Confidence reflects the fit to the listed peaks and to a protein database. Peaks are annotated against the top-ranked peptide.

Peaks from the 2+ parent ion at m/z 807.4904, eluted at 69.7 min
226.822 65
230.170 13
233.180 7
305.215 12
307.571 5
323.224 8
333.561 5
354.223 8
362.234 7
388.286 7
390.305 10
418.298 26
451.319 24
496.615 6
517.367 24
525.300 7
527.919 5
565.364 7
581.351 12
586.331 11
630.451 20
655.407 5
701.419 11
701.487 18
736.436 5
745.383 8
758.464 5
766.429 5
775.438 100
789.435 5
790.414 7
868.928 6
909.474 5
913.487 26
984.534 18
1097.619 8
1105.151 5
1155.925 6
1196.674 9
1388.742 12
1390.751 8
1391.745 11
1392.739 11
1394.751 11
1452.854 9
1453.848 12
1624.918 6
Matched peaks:
y1 +K(tmtpro)	451.319
y3 +SY	701.419
y5 +PD	913.487
y6 +A	984.534
y7 +I	1097.619
y8 +V	1196.674
b1 +(tmtpro)-I	418.298
b2 +V	517.367
b3 +I	630.451
b4 +A	701.487
a1	390.305
whole tag	305.215
Assignment: (tmtpro)-IVIAPDSYK(tmtpro) [high, 99%]
Monoisotopic mass: 1612.9685 Da | Precursor error: -1.4 ppm | Cleavages seen: 6 of 8 | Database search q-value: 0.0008 | Neutral mass: 1612.966 Da | Stretches of unproven order: P5-D6, S7-Y8

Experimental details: The digest was prepared with trypsin. Spectra from Orbitrap Fusion Lumos.